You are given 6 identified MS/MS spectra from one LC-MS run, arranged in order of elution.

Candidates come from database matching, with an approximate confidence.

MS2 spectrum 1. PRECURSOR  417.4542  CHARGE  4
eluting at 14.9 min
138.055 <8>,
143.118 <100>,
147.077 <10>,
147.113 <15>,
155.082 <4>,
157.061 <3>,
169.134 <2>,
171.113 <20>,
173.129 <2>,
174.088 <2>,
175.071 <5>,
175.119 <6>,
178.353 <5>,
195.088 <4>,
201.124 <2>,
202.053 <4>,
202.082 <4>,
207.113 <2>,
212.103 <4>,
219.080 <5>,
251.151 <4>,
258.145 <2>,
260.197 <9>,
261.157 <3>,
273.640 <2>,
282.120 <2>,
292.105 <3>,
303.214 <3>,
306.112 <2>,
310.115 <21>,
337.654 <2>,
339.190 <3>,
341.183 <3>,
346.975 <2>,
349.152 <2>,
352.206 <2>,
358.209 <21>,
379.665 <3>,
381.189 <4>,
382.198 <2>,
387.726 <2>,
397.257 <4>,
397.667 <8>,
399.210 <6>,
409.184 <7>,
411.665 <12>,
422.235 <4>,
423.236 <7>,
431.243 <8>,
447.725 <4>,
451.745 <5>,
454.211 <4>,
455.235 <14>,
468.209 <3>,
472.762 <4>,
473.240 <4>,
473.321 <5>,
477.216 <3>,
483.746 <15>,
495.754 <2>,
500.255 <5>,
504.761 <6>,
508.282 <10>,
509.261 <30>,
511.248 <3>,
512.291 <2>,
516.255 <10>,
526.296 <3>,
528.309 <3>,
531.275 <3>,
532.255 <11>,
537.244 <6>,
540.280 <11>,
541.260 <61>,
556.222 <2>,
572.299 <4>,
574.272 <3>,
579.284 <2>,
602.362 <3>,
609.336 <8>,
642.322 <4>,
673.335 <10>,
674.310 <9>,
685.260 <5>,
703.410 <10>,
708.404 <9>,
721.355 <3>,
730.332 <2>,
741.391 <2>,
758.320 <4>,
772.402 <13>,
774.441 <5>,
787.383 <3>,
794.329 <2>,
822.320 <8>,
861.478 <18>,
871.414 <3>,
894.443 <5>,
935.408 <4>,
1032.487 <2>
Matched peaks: {"y1+": 147.113, "y2+": 261.157, "y3+": 358.209, "y4+": 473.240, "y5+": 572.299, "y9+": 894.443, "y9++": 447.725, "y10++": 516.255, "y11+++": 382.198, "b2+": 175.071, "y3-NH3+": 341.183, "b2-H2O+": 157.061, "a2+": 147.077}
Rank 1: SSNSFIHGAGHVDPNK (confidence 90%)
Modifications: none | Precursor mass error: +1.1 ppm | Backbone bonds with an ion: 9 of 15 | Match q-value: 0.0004 | Measured neutral mass: 1665.788 Da
Probably mixed in: AVAM[+15.9949]SATEGLKR, charge 3, m/z 417.22; its peaks: b2+ 171.113, y1+ 175.119, y2+ 303.214, y4+ 473.321, y5+ 602.362, y6+ 703.410, y8+ 861.478

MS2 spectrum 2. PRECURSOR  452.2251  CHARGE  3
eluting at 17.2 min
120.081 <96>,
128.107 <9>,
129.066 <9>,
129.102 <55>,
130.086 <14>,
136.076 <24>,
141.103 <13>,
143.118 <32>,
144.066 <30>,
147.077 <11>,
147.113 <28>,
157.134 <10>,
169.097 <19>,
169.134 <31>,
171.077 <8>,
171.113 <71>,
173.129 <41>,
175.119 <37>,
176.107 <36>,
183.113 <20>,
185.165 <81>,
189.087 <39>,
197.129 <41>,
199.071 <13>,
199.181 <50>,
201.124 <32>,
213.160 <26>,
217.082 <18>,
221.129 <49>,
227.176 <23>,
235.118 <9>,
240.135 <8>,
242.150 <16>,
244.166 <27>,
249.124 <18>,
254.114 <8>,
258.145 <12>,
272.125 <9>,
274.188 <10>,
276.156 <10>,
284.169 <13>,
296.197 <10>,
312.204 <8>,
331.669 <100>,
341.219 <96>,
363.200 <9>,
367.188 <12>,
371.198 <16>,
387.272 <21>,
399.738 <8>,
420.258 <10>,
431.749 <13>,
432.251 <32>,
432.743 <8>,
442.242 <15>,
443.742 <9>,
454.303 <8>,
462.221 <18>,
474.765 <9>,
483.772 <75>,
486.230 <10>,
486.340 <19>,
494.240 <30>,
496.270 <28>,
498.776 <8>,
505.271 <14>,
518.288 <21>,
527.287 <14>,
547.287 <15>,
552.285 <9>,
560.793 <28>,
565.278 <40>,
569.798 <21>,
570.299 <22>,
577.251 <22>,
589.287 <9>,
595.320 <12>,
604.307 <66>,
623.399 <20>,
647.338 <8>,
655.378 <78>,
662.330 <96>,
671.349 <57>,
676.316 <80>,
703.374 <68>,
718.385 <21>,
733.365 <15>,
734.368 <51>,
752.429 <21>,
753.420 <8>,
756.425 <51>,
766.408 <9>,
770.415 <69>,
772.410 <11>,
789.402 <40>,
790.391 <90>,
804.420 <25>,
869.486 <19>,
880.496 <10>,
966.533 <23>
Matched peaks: {"y1+": 175.119, "y2+": 274.188, "y3+": 387.272, "y4+": 486.340, "y5+": 623.399, "y5++": 312.204, "y7+": 880.496, "y8++": 505.271, "y9++": 569.798, "b2+": 217.082, "y7-H2O++": 431.749, "y8-H2O++": 496.270, "y9-H2O++": 560.793, "b2-H2O+": 199.071, "a2+": 189.087, "y9++ isotope": 570.299}
Rank 1: DTEEQEHVLVR (confidence 90%)
Modifications: none | Precursor mass error: +0.7 ppm | Backbone bonds with an ion: 8 of 10 | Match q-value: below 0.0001 | Measured neutral mass: 1353.653 Da
Probably mixed in: IGAPAMTSR, charge 2, m/z 452.24; its peaks: b2+ 171.113, b3+ 242.150, y3+ 363.200, y4+ 494.240, y5+ 565.278, y6+ 662.330, y7+ 733.365, y8+ 790.391

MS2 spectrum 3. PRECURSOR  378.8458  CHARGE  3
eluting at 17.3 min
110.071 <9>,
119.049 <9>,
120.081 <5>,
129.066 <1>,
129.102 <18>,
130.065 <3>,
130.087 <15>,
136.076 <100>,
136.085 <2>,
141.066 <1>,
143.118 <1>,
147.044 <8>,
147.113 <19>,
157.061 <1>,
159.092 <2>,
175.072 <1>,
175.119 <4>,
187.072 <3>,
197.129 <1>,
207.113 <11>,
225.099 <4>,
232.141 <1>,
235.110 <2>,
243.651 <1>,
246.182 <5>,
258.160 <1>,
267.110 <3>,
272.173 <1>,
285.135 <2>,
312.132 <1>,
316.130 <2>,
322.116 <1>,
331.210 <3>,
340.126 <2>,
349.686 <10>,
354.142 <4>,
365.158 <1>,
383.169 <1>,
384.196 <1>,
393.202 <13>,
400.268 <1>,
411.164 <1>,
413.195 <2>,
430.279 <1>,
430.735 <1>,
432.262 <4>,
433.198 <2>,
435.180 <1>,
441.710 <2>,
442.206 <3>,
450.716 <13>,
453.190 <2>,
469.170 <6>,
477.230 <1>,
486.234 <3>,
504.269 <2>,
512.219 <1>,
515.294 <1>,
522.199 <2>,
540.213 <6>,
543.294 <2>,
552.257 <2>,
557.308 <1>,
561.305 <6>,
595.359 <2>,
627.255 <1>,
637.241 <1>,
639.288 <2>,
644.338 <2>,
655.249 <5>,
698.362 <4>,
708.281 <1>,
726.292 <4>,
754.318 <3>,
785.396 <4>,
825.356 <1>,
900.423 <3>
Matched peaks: {"y1+": 147.113, "y2+": 246.182, "y3+": 432.262, "y4+": 561.305, "y5+": 698.362, "y5++": 349.686, "y6+": 785.396, "y6++": 393.202, "y7+": 900.423, "y7++": 450.716, "y8++": 486.234, "b2+": 235.110, "y1-H2O+": 129.102, "y1-NH3+": 130.087, "y4-H2O+": 543.294, "y6-H2O++": 384.196, "y7-H2O++": 441.710, "y7-NH3++": 442.206, "y8-H2O++": 477.230, "a2+": 207.113, "internal AD": 187.072, "internal SH": 225.099, "internal HE": 267.110, "internal EW": 316.130, "internal DSH-H2O": 322.116, "internal DSH": 340.126, "internal SHE": 354.142, "internal ADSH": 411.164, "internal HEW-H2O": 435.180, "internal HEW": 453.190, "internal DSHE": 469.170, "internal HEWV": 552.257, "imm. H": 110.071, "imm. Y": 136.076, "imm. W": 159.092}
Rank 1: YADSHEWVK (confidence 99%)
Modifications: none | Precursor mass error: +1.2 ppm | Backbone bonds with an ion: 8 of 8 | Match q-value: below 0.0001 | Measured neutral mass: 1133.516 Da

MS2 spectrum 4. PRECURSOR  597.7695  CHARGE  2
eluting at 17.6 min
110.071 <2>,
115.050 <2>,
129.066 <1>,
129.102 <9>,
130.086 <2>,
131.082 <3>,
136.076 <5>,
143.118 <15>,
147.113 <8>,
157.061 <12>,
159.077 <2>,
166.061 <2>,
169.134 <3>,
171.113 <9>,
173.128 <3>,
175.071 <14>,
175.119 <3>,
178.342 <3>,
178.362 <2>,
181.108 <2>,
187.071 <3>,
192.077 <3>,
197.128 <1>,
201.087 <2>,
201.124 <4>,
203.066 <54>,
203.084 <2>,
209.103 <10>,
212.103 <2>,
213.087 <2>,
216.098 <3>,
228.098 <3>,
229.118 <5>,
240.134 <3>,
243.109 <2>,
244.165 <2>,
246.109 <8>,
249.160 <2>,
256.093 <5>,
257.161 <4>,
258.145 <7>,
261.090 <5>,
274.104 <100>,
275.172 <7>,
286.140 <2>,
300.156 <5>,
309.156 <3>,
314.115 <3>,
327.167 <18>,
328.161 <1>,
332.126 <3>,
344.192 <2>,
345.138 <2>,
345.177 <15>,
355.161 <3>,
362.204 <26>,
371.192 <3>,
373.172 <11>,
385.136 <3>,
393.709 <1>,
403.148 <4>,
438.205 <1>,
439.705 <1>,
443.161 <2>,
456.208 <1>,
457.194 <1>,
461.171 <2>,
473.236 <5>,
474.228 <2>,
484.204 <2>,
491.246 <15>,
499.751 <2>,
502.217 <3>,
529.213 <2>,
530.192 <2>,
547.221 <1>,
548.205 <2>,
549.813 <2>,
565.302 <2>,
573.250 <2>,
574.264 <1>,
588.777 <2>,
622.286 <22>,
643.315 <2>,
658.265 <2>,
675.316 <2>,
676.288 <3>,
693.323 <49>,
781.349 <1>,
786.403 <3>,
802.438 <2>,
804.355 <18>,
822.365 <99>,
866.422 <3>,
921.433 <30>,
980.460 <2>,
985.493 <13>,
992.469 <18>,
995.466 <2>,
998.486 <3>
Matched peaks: {"y1+": 147.113, "y2+": 275.172, "y3+": 362.204, "y4+": 491.246, "y5+": 622.286, "y6+": 693.323, "y7+": 822.365, "y8+": 921.433, "y9+": 992.469, "b2+": 203.066, "b3+": 274.104, "b4+": 373.172, "b5+": 502.217, "b6+": 573.250, "y1-H2O+": 129.102, "y1-NH3+": 130.086, "y2-H2O+": 257.161, "y2-NH3+": 258.145, "y3-H2O+": 344.192, "y3-NH3+": 345.177, "y4-H2O+": 473.236, "y6-H2O+": 675.316, "y7-H2O+": 804.355, "b3-H2O+": 256.093, "b4-H2O+": 355.161, "b5-H2O+": 484.204, "a2+": 175.071, "a3+": 246.109, "internal AV-CO": 143.118, "internal DA-CO": 159.077, "internal AV": 171.113, "internal DA": 187.071, "internal EA": 201.087, "internal VE-CO": 201.124, "internal AM": 203.084, "internal SQ": 216.098, "internal VE": 229.118, "internal ME": 261.090, "internal DAV": 286.140, "internal AVE": 300.156, "internal EAM-H2O": 314.115, "internal EAM": 332.126, "internal ESQ": 345.138, "internal AVEA": 371.192, "internal EAME": 461.171}
Rank 1: SDAVEAMESQK (confidence 99%)
Modifications: none | Precursor mass error: +0.9 ppm | Backbone bonds with an ion: 9 of 10 | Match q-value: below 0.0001 | Measured neutral mass: 1193.524 Da

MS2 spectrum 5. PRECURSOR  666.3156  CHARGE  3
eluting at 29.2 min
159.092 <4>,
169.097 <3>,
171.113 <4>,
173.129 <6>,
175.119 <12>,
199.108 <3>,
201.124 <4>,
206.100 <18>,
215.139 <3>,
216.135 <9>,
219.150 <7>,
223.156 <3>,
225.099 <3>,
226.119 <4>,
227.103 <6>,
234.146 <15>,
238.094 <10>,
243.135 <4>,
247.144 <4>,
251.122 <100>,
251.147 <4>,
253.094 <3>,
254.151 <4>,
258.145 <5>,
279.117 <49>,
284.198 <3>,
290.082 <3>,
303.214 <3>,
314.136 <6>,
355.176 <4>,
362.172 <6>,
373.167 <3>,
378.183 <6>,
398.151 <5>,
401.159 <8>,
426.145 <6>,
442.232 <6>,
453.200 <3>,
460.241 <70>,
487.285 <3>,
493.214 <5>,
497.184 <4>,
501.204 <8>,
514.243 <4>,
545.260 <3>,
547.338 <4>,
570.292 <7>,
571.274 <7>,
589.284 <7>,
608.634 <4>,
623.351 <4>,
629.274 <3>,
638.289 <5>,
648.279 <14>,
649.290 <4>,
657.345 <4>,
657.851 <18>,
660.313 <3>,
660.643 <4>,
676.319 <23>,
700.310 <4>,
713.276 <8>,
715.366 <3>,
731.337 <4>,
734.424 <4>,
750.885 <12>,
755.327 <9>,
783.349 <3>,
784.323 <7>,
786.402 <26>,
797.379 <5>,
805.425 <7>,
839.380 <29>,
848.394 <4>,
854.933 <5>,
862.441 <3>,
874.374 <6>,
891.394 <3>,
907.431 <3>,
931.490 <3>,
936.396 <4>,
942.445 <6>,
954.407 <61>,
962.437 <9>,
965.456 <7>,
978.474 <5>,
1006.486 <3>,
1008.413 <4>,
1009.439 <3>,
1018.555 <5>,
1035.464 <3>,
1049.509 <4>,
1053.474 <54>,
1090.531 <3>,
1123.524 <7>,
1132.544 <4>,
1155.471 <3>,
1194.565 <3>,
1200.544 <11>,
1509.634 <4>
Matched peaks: {"y1+": 175.119, "y6+": 734.424, "y11++": 657.851, "y12++": 715.366, "y13++": 750.885, "y14++": 786.402, "y15++": 854.933, "y15+++": 570.292, "y16+++": 608.634, "b3+": 426.145, "b4+": 497.184, "a3+": 398.151, "prec-H2O+++": 660.313, "prec-NH3+++": 660.643}
Rank 1: [+42.0106]-MDHAADAHRTDLMTITR (confidence 90%)
Modifications: acetylation on the N-terminus | Precursor mass error: -0.3 ppm | Backbone bonds with an ion: 8 of 16 | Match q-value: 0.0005 | Measured neutral mass: 1995.925 Da

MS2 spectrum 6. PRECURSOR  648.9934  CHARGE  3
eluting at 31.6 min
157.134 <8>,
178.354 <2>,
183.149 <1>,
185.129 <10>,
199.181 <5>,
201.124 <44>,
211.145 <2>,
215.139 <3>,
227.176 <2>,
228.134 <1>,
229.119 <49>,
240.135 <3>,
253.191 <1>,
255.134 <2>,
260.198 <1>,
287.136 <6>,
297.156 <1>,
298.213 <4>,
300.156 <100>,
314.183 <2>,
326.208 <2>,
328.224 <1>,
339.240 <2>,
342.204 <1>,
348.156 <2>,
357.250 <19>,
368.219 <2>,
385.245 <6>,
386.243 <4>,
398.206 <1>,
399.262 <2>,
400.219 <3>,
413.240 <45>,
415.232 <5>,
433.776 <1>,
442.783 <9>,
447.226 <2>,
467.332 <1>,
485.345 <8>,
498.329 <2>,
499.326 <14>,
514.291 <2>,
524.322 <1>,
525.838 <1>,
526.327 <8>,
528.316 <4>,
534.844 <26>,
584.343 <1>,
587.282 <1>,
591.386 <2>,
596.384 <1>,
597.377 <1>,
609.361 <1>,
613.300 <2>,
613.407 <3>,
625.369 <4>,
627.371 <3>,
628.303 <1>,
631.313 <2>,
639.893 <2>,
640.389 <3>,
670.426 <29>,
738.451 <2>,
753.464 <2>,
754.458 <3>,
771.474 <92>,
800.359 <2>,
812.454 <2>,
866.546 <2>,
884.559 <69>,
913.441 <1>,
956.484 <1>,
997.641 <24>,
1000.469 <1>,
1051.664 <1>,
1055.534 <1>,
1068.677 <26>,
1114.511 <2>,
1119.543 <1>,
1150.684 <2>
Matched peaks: {"y5+": 628.303, "y8+": 956.484, "y9+": 1119.543, "y11++": 631.313, "b2+": 185.129, "b3+": 298.213, "y10-NH3++": 587.282, "a2+": 157.134}
Rank 1: ALLEQEAAYNTLSQEHK (confidence 90%)
Modifications: none | Precursor mass error: -0.3 ppm | Backbone bonds with an ion: 6 of 16 | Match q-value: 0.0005 | Measured neutral mass: 1943.958 Da
Probably mixed in: DIALITGQKPIK, charge 2, m/z 648.90; its peaks: b2+ 229.119, y2+ 260.198, b3+ 300.156, y3+ 357.250, b4+ 413.240, y4+ 485.345, b5+ 526.327, y5+ 613.407, b6+ 627.371, y6+ 670.426, y7+ 771.474, b8+ 812.454, y8+ 884.559, y9+ 997.641, y10+ 1068.677, b11+ 1150.684

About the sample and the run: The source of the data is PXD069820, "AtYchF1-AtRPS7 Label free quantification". Sampled organism(s): Arabidopsis thaliana. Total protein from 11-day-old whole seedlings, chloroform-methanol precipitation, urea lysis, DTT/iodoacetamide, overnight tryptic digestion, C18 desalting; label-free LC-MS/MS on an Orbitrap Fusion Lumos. Experimental condition: material: whole seedlings; time: 11 days old. enzyme=trypsin. Acquisition details: instrument Orbitrap Fusion Lumos, fragmentation HCD.